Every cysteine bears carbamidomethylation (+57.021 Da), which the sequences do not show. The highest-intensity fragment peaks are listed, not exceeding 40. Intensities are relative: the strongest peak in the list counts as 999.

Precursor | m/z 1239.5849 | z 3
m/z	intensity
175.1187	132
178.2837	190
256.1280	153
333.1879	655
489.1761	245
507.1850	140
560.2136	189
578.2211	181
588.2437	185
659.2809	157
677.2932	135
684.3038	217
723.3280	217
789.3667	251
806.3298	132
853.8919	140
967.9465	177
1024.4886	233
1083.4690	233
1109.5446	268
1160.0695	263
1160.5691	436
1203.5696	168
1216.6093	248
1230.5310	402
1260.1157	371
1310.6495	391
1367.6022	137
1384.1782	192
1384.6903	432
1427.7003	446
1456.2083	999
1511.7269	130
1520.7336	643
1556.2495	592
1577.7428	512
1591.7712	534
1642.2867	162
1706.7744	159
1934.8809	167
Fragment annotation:
y1: 175.1187
b3-H2O: 256.1280
y3: 333.1879
b6-H2O: 588.2437
b7-H2O: 659.2809
b7: 677.2932
y12++: 684.3038
y7: 723.3280
y14++: 789.3667
b8: 806.3298
y15++: 853.8919
y17++: 967.9465
y18++: 1024.4886
y10: 1083.4690
y20++: 1109.5446
y21++: 1160.0695
y21++ isotope: 1160.5691
y22++: 1216.6093
y11: 1230.5310
y23++: 1260.1157
y24++: 1310.6495
y12: 1367.6022
y25++: 1384.1782
y25++ isotope: 1384.6903
y26++: 1427.7003
y27++: 1456.2083
y28-H2O++: 1511.7269
y28++: 1520.7336
y29++: 1556.2495
y14: 1577.7428
b30++: 1591.7712
y31++: 1642.2867
y15: 1706.7744
y17: 1934.8809
Peptide: VSSCTAAEGSFTSLTGLLEVEPLHFTCVSTSDGTR
Confidence: 99%
Modified residues: only the fixed ones | Calculated monoisotopic mass: 3715.7346 Da | Error: -0.5 ppm | Matched intensity: 90% | Bond coverage: 22 of 34 | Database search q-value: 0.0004 | Source protein: Dual E2 ubiquitin-conjugating enzyme/E3 ubiquitin-protein ligase BIRC6 (BIRC6, Q9NR09) | Position in protein: 1544-1578 | Taxon: Homo sapiens | Neutral mass: 3715.733 Da

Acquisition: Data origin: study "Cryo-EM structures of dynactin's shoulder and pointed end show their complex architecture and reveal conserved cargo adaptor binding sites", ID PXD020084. In terms of species, the sample is from Homo sapiens. Structural study of the dynactin complex combining cryo-EM with crosslinking mass spectrometry to build models of the shoulder and pointed end. Purified dynactin was crosslinked with BS3, digested, and crosslinked peptides were enriched by strong cation exchange and size exclusion chromatography fractionation before LC-MS/MS; crosslinks support subunit assignment. Purified dynactin crosslinked with BS3, acetone precipitated, reduced, alkylated, Lys-C/trypsin digested; crosslinks enriched by SCX or peptide SEC fractionation; nanoLC on 50 cm EASY-Spray column, Orbitrap Fusion Lumos data-dependent acquisition. Conditions of this sample: run type: fraction series; material: purified dynactin complex from brain; treatment: BS3 crosslinking; dose: 1.5 mM BS3; time: 2 hours crosslinking at 4 °C; extract: peptide size exclusion crosslink enrichment; fraction: SEC fraction 10. The digestion used trypsin. Instrument: Orbitrap Fusion Lumos.